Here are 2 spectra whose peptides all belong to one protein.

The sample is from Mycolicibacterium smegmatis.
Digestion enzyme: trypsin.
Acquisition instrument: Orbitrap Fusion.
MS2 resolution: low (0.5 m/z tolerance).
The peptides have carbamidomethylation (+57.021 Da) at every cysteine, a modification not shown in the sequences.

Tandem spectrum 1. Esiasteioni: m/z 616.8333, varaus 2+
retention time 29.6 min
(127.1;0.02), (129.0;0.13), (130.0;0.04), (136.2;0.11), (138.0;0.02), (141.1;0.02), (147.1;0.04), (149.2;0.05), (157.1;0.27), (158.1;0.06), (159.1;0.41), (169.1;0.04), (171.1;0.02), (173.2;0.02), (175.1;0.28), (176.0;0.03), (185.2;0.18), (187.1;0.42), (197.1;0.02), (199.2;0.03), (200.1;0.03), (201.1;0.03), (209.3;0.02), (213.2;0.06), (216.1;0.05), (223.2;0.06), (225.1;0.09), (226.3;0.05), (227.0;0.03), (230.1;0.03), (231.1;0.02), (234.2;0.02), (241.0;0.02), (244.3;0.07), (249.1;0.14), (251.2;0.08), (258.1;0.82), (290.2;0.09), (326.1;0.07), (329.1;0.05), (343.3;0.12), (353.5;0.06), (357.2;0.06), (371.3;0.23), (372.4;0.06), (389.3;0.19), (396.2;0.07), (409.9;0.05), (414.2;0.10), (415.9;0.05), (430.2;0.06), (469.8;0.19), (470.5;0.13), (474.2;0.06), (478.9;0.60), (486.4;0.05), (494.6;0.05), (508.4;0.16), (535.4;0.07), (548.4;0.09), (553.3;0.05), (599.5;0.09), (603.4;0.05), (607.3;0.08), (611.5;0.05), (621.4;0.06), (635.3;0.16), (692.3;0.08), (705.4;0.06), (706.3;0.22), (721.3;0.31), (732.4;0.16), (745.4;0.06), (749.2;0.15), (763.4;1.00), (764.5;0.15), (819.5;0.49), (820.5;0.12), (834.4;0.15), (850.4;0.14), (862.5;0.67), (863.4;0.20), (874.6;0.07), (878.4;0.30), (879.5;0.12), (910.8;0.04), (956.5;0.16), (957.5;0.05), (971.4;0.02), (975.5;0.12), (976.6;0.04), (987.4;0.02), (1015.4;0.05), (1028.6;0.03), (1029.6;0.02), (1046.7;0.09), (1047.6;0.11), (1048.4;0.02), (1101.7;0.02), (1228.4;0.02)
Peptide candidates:
1. SVAIVGASANTSR - 99%
Explained peaks: 157.1 y1-H2O, 159.1 a2, 169.1 b2-H2O, 175.1 y1, 187.1 b2, 230.1 a3, 258.1 b3, 343.3 a4, 371.3 b4, 372.4 b4 isotope, 470.5 b5, 548.4 y5, 635.3 y6, 706.3 y7, 745.4 y8-H2O, 763.4 y8, 764.5 y8 isotope, 862.5 y9, 863.4 y9 isotope, 971.4 b11, 975.5 y10, 976.6 y10 isotope, 1028.6 y11-H2O, 1046.7 y11

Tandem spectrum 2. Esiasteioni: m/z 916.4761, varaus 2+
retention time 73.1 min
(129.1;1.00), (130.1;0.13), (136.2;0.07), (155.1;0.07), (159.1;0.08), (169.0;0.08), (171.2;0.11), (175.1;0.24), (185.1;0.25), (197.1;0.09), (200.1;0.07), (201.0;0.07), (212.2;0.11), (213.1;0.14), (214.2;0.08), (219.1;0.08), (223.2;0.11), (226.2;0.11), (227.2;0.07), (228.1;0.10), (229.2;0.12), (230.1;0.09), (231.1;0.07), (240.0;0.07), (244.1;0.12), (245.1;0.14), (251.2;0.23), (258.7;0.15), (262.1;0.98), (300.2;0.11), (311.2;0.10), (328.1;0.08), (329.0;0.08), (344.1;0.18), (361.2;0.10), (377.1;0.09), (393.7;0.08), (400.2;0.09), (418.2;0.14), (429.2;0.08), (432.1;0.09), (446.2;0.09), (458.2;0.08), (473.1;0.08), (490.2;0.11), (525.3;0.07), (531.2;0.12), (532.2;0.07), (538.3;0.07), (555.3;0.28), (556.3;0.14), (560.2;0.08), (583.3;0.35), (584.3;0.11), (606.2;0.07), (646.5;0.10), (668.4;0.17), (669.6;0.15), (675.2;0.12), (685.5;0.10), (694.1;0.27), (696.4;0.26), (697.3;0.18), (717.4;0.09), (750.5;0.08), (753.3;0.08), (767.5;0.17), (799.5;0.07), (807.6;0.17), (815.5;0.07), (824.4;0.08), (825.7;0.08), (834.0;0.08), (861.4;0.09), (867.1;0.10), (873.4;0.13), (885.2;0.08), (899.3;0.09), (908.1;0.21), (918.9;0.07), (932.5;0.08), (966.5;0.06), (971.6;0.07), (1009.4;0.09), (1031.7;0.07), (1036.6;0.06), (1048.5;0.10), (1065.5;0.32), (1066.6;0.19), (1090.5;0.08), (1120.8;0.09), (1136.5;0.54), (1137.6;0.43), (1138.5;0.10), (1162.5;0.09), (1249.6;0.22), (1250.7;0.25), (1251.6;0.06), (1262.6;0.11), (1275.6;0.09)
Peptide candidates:
1. FAGGLHLAGFNTGVIDSR - 99%
Explained peaks: 175.1 y1, 219.1 b2, 244.1 y2-H2O, 245.1 y2-NH3, 262.1 y2, 377.1 y3, 418.2 a5, 446.2 b5, 490.2 y4, 555.3 a6, 583.3 b6, 584.3 b6 isotope, 646.5 y6, 668.4 a7, 694.1 y13²⁺, 696.4 b7, 807.6 y16²⁺, 824.4 b9, 861.4 y8, 971.6 b10, 1048.5 y10-NH3, 1065.5 y10, 1066.6 y10 isotope, 1136.5 y11, 1137.6 y11 isotope, 1249.6 y12

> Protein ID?
CoA binding domain protein (MSMEI_0231, I7FVU5).

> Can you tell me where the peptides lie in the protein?
SVAIVGASANTSR (16-28), FAGGLHLAGFNTGVIDSR (133-150).

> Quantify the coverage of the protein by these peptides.
20% (31 of 156 residues).